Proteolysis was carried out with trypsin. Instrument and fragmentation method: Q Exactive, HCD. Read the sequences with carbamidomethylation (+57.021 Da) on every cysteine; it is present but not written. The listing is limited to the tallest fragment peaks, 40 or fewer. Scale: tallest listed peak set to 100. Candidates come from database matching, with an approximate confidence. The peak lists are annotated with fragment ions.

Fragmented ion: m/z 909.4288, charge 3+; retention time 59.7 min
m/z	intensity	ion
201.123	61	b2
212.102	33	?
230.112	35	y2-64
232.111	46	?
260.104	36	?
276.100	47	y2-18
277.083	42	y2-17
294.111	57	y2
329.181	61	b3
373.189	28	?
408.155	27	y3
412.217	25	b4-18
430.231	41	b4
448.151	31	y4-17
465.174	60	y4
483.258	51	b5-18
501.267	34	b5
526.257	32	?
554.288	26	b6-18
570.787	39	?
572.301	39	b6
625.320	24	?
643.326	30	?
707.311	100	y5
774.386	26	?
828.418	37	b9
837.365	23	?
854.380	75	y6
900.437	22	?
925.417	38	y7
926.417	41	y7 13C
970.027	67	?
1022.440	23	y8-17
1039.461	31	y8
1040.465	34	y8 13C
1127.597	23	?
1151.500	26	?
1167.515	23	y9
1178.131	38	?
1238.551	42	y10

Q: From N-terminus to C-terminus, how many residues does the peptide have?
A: It contains 27 residues.

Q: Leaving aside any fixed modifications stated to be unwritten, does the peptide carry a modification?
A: Yes, report a diglycine remnant of ubiquitin on K23 and oxidation on M27.

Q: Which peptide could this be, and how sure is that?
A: TVQTAAANAASTAATSAAQNAFK[+114.0429]GNQM[+15.9949] 0.99

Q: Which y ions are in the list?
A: y2, y3, y4, y5, y6, y7, y8, y9 and y10.

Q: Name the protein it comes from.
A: Secretory carrier-associated membrane protein 1 (Scamp1, Q8K021), residues 312 to 338.

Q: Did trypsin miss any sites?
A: The peptide contains none.

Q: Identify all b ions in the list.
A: b2, b3, b4, b5, b6 and b9.